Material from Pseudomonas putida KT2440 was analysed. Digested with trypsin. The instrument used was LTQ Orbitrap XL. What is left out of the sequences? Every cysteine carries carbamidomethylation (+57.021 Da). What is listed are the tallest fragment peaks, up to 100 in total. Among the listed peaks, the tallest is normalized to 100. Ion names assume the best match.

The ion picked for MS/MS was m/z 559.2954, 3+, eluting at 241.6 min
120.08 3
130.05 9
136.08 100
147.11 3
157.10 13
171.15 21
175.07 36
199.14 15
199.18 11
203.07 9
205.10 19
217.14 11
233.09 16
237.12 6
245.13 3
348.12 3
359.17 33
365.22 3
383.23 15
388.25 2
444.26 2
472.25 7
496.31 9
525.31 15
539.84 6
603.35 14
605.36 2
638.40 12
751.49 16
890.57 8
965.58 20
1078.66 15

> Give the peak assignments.
147.11 is y1 +K; 388.25 is y3 +LQ; 525.31 is y4 +H; 638.40 is y5 +L; 751.49 is y6 +L; 965.58 is y8 +DV; 1078.66 is y9 +L; 539.84 is y9^2; 605.36 is y10^2 +M; 203.07 is b2 +DS; 348.12 is b3-H2O; 175.07 is a2; 205.10 is TM-CO internal; 233.09 is TM internal; 136.08 is Imm-Y

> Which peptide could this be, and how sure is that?
DSYTMLDVLLHLQK
Posterior probability: 99%